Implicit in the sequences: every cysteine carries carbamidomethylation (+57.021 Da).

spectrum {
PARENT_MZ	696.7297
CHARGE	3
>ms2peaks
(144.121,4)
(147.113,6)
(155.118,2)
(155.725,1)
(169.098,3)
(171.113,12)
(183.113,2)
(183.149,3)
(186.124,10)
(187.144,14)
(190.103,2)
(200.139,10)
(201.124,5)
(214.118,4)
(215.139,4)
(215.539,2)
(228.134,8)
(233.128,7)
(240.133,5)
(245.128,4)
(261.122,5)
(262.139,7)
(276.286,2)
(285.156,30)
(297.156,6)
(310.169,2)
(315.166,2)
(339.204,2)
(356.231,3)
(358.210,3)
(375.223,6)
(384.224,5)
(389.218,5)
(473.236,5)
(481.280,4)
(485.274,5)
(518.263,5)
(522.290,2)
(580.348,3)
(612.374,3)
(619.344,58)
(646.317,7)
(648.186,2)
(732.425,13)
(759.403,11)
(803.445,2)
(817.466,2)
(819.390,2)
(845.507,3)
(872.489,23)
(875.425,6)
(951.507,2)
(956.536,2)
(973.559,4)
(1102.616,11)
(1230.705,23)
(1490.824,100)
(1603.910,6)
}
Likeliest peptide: GLNVTIPYKEQIIPFLDK (near certain, 99%)
PTMs: none
Elemental formula: C99H158N22O27
Monoisotopic mass: 2087.1667 Da
Share of listed intensity explained: 85%
Bonds covered: 15 of 17
Organism: Flavobacterium johnsoniae
Precursor neutral mass: 2087.167 Da
Fragment annotation:
y1 147.113
b2 171.113
VT-H2O internal 183.113
NV-CO internal 186.124
TI-CO internal 187.144
LN-CO internal 200.139
VT internal 201.124
NV internal 214.118
TI internal 215.139
LN internal 228.134
PY-CO internal 233.128
PF internal 245.128
PY internal 261.122
y2 262.139
b3 285.156
NVT-H2O internal 297.156
NVT internal 315.166
a4 356.231
y6-NH3++ 358.210
y3 375.223
b4 384.224
PYK internal 389.218
PFLD internal 473.236
b5 485.274
PYKE internal 518.263
y4 522.290
b6-H2O 580.348
y5 619.344
PYKEQ internal 646.317
y6 732.425
PYKEQI internal 759.403
y7 845.507
y8-NH3 956.536
y8 973.559
y9 1102.616
y10 1230.705
y12 1490.824
y13 1603.910

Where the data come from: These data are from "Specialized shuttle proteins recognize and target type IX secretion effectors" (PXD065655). Origin (species): Flavobacterium johnsoniae. Recorded for this sample: strain: CJ1827 (streptomycin-resistant derivative of ATCC 17061); material: cell lysate; medium: Casitone Yeast Extract (CYE); extract: anti-GFP co-immunoprecipitation after DSSO cross-linking. The sample was digested using trypsin. The mass spectrometer was Q Exactive Plus. Fragment peaks have been charge-reduced to 1+ wherever their charge could be determined.